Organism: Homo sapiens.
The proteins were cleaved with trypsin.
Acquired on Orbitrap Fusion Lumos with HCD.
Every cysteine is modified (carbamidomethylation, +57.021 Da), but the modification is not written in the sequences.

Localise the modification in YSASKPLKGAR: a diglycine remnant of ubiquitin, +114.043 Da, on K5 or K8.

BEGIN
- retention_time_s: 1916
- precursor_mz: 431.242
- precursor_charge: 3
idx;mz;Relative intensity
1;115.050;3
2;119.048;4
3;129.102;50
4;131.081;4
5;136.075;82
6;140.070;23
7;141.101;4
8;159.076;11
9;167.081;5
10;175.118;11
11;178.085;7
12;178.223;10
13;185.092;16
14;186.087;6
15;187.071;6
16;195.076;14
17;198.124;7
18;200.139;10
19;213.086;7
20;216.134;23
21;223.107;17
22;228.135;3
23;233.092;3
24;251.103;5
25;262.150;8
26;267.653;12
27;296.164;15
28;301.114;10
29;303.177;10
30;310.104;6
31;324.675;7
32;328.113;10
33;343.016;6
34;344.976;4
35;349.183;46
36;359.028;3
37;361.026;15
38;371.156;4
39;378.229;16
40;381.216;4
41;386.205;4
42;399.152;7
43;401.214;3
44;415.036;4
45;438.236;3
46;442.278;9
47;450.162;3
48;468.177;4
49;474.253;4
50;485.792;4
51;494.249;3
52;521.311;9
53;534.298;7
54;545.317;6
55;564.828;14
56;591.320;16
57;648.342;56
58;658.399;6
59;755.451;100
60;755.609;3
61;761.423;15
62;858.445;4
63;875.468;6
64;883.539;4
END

The modification resides on K8; written in full, YSASKPLK[GG]GAR. The fragment evidence, y6++ at 378.229, y5+ at 658.399 and y6+ at 755.451, agrees with K8 but not with K5.

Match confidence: 0.99
Peak identities: {"755.451": "y6+", "136.075": "immonium Y", "223.107": "a2+", "378.229": "y6++", "564.828": "y10++", "175.118": "y1+", "303.177": "y3+", "442.278": "y7++", "521.311": "y9++", "658.399": "y5+", "545.317": "y4+", "251.103": "b2+", "883.539": "y7+", "485.792": "y8++", "233.092": "b2-H2O+"}